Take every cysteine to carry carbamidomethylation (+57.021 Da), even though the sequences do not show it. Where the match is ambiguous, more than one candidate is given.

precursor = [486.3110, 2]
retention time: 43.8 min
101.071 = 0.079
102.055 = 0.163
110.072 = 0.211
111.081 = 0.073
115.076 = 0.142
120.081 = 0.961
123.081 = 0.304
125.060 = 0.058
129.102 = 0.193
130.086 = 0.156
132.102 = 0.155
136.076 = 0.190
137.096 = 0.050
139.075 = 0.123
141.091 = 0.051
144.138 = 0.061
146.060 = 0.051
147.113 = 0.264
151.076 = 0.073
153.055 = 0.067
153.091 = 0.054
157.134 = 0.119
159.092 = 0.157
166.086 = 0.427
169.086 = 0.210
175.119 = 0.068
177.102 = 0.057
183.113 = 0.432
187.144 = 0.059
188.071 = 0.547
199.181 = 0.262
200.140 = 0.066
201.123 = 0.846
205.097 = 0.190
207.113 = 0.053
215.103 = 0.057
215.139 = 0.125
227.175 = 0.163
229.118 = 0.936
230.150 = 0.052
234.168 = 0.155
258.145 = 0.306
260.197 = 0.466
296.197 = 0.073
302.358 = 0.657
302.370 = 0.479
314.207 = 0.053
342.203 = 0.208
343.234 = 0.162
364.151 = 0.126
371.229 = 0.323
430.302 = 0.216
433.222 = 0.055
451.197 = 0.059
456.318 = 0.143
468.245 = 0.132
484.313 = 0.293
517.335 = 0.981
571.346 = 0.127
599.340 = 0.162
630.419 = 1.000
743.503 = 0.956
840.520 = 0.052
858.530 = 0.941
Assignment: IDILSGIIK (99%)
Calculated mass: 970.6063 Da; Precursor mass error: +1.2 ppm; Bonds covered: 8 of 8; Measured neutral mass: 970.607 Da
Fragment annotation: y1-H2O = 129.102; y1-NH3 = 130.086; y1 = 147.113; internal IL-CO = 199.181; a2 = 201.123; internal IL = 227.175; b2 = 229.118; internal LSG = 258.145; y2 = 260.197; a3 = 314.207; b3 = 342.203; internal ILSG = 371.229; y4 = 430.302; y5 = 517.335; a6 = 571.346; b6 = 599.340; y6 = 630.419; y7 = 743.503; y8-H2O = 840.520; y8 = 858.530

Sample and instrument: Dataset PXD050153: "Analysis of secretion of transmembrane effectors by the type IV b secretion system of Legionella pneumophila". The biological material was derived from Legionella pneumophila. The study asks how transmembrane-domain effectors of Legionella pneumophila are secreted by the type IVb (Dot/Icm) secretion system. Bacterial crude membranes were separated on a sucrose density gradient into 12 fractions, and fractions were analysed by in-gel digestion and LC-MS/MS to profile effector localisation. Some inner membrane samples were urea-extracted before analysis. Proteins were digested with trypsin. Data were collected with HCD fragmentation on Q Exactive.